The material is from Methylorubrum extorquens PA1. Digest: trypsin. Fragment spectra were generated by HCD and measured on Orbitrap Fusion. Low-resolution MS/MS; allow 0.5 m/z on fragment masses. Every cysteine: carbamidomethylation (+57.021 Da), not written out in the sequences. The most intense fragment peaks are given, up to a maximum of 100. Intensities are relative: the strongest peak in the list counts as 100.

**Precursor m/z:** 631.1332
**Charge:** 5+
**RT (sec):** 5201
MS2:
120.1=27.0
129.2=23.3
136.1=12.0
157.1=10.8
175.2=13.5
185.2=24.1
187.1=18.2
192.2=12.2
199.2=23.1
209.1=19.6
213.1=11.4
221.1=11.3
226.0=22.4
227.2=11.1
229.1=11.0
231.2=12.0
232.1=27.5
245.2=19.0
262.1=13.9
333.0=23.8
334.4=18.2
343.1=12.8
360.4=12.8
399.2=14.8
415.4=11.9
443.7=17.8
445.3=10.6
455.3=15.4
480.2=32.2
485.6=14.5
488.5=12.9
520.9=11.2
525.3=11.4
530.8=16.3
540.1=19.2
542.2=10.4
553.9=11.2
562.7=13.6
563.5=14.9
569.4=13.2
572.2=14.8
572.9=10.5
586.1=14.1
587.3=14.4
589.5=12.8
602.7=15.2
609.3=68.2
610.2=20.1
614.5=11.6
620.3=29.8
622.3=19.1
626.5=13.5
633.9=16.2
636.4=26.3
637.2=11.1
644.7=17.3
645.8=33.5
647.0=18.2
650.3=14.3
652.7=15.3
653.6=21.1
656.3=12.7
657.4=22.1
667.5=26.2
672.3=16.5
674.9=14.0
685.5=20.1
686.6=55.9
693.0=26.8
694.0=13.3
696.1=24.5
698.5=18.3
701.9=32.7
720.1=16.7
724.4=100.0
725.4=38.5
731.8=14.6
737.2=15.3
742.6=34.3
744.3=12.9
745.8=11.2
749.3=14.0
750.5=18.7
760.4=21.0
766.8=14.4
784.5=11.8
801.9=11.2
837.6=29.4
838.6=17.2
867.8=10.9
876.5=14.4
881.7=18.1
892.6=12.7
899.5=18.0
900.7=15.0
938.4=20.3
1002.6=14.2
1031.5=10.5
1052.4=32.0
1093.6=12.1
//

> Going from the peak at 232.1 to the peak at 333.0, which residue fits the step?
The residue matching the gap of 100.9 is threonine (T), residue mass 101.0.

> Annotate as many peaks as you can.
175.2 = y1 +R, 232.1 = y2 +G, 333.0 = y3 +T, 480.2 = y4 +F, 609.3 = y5 +E, 724.4 = y6 +D, 209.1 = b2 +AH, 784.5 = b7, 899.5 = b8 +D, 1002.6 = b17^2, 1052.4 = b18^2 +V, 701.9 = b18^3, 120.1 = immonium F, 136.1 = immonium Y, 610.2 = y5 M+1, 725.4 = y6 M+1

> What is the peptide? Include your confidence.
AHTLFTLDKDYIVKNDEVVIIDEFTGR - high, 99%

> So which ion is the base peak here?
The peak at m/z 724.4 belongs to y6, i.e. the last 6 residues (DEFTGR), charge 1+.

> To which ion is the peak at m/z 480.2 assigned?
For m/z 480.2, the assignment is y4: the last 4 residues (FTGR), charge 1+.

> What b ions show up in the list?
b2, b7, b8, b17 and b18.

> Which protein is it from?
Protein translocase subunit SecA (secA, B7KUB4), residues 303 to 329.